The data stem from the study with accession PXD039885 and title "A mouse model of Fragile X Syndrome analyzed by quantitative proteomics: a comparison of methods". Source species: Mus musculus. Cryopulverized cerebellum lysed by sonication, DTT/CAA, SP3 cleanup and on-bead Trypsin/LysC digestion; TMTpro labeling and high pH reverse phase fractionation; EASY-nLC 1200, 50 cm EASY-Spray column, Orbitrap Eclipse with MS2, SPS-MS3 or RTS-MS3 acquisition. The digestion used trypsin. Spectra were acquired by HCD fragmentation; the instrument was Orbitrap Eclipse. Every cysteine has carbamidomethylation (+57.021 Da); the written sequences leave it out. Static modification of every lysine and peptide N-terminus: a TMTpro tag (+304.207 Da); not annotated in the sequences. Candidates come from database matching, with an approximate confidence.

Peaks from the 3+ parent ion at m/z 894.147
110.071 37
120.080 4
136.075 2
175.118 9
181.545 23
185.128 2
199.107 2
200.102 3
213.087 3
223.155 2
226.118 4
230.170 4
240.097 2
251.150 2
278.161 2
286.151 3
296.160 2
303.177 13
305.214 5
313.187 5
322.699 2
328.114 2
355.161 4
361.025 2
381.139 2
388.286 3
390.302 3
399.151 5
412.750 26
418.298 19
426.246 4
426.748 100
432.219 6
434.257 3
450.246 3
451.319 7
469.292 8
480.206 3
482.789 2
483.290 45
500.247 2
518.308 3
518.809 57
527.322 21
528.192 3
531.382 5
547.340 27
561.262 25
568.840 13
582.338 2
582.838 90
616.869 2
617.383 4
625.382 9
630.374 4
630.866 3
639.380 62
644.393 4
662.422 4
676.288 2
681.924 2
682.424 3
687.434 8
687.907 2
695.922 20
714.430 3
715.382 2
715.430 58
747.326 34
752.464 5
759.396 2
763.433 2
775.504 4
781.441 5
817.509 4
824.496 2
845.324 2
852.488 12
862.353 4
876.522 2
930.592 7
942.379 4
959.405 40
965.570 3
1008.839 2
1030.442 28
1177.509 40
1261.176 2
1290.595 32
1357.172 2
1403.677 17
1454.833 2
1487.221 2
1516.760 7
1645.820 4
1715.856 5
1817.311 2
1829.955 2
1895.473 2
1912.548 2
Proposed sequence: LEPAHLAQLLLFAPDADEEQR [99%]
PTMs: only the fixed ones; Molecular formula: C114[13C]7H191N29[15N]2O37; Calculated monoisotopic mass: 2679.4193 Da; Matched intensity: 80%; Cleavages seen: 20 of 20; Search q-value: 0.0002; Source protein: Delphilin (Grid2ip, Q0QWG9); Position in protein: 921-941; Protein's organism: Mus musculus; Stretches of unproven order: none
Fragment annotation:
426.748,b5++
582.838,b8++
639.380,b9++
715.430,b4+
518.809,b7++
483.290,b6++
1177.509,y10+
959.405,y8+
110.071,immonium H
747.326,y6+
1290.595,y11+
1030.442,y9+
547.340,b2+
561.262,y4+
695.922,b10++
418.298,b1+
1403.677,y12+
303.177,y2+
852.488,b5+
175.118,y1+
687.434,a4+
1516.760,y13+
432.219,y3+
1715.856,y15+
305.214,whole tag
752.464,b11++
399.151,int. PDAD
313.187,int. LAQ
120.080,immonium F
630.374,b9-H2O++
644.393,b3+
355.161,int. APDA
862.353,y7+
942.379,y8-NH3+
213.087,int. PD
630.866,b9-NH3++
390.302,a1+
528.192,int. PDADE
480.206,y8++
450.246,int. HLAQ
286.151,y2-NH3+
965.570,b6+
200.102,int. AQ
676.288,y5+
845.324,y7-NH3+
185.128,int. LA
251.150,int. HL
824.496,a5+
223.155,int. HL-CO